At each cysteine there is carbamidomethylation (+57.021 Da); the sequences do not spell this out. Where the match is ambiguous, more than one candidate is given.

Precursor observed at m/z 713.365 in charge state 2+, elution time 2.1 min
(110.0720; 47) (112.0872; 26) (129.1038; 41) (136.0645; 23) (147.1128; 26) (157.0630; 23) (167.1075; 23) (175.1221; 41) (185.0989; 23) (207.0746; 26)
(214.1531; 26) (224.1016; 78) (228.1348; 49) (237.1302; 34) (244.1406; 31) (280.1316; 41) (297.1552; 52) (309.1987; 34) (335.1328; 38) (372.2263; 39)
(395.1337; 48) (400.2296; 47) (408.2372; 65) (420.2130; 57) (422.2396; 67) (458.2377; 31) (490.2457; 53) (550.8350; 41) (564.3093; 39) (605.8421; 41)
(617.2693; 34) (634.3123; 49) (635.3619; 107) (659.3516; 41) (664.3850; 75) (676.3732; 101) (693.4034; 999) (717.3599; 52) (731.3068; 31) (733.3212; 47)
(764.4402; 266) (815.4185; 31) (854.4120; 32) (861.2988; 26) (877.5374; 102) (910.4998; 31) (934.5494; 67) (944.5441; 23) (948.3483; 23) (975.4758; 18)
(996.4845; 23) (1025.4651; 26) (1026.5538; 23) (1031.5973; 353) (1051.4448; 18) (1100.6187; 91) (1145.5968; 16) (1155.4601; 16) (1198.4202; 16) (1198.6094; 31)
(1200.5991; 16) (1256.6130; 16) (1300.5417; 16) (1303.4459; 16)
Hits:
1) VQS(ph)PGLAPPVQPR, 0.99
Formula: C60H101N18O20P; Backbone bonds with an ion: 8 of 12; Neutral mass: 1424.715 Da; Order not fixed by the main ion series: V1-Q2, P8-V10, Q11-P12
Assignments:
(110.0720; 47)(?) (112.0872; 26)(R-NH3 immonium) (129.1038; 41)(?) (136.0645; 23)(?) (147.1128; 26)(?) (157.0630; 23)(?) (167.1075; 23)(?) (175.1221; 41)(y1) (185.0989; 23)(?) (207.0746; 26)(?)
(214.1531; 26)(?) (224.1016; 78)(?) (228.1348; 49)(b2) (237.1302; 34)(?) (244.1406; 31)(?) (280.1316; 41)(?) (297.1552; 52)(b3-H3PO4) (309.1987; 34)(?) (335.1328; 38)(?) (372.2263; 39)(?)
(395.1337; 48)(b3) (400.2296; 47)(y3) (408.2372; 65)(?) (420.2130; 57)(?) (422.2396; 67)(internal PPVQ) (458.2377; 31)(?) (490.2457; 53)(?) (550.8350; 41)(?) (564.3093; 39)(b6-H3PO4) (605.8421; 41)(?)
(617.2693; 34)(?) (634.3123; 49)(?) (635.3619; 107)(b7-H3PO4) (659.3516; 41)(?) (664.3850; 75)(p-H3PO4++) (676.3732; 101)(y6-NH3) (693.4034; 999)(y6) (717.3599; 52)(?) (731.3068; 31)(?) (733.3212; 47)(b7)
(764.4402; 266)(y7) (815.4185; 31)(?) (854.4120; 32)(?) (861.2988; 26)(?) (877.5374; 102)(y8) (910.4998; 31)(?) (934.5494; 67)(y9) (944.5441; 23)(?) (948.3483; 23)(?) (975.4758; 18)(?)
(996.4845; 23)(?) (1025.4651; 26)(?) (1026.5538; 23)(?) (1031.5973; 353)(y10) (1051.4448; 18)(?) (1100.6187; 91)(y11-H3PO4) (1145.5968; 16)(?) (1155.4601; 16)(?) (1198.4202; 16)(?) (1198.6094; 31)(y11)
(1200.5991; 16)(?) (1256.6130; 16)(?) (1300.5417; 16)(?) (1303.4459; 16)(?)

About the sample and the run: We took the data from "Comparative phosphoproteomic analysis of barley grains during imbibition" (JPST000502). Enzymatic digestion was performed using trypsin. For these measurements the instrument was TripleTOF 5600.